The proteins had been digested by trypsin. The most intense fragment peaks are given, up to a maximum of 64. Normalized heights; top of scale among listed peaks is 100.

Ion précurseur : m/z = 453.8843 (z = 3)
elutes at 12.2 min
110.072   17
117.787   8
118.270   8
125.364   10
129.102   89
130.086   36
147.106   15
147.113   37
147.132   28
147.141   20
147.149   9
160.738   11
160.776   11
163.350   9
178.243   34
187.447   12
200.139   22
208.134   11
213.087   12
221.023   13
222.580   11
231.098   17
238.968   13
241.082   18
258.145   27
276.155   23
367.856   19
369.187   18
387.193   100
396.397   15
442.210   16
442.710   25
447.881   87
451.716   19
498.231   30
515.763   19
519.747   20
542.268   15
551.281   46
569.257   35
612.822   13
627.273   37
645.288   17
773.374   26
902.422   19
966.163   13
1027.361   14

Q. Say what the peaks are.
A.
129.10 y1-H2O
130.09 y1-NH3
147.11 y1
200.14 internal AK
231.10 a2
241.08 b2-H2O
258.15 y2-H2O
276.16 y2
367.86 y9(3+)
369.19 internal PRD
387.19 y6(2+)
442.71 y7-H2O(2+)
447.88 precursor-H2O(3+)
451.72 y7(2+)
498.23 internal EPRD
515.76 y8(2+)
551.28 y9(2+)
569.26 b5-H2O
627.27 internal PRDEE
773.37 y6
902.42 y7

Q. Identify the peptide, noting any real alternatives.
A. EEAKEPRDEEK
Confidence: secure, 99%
Close rivals: none found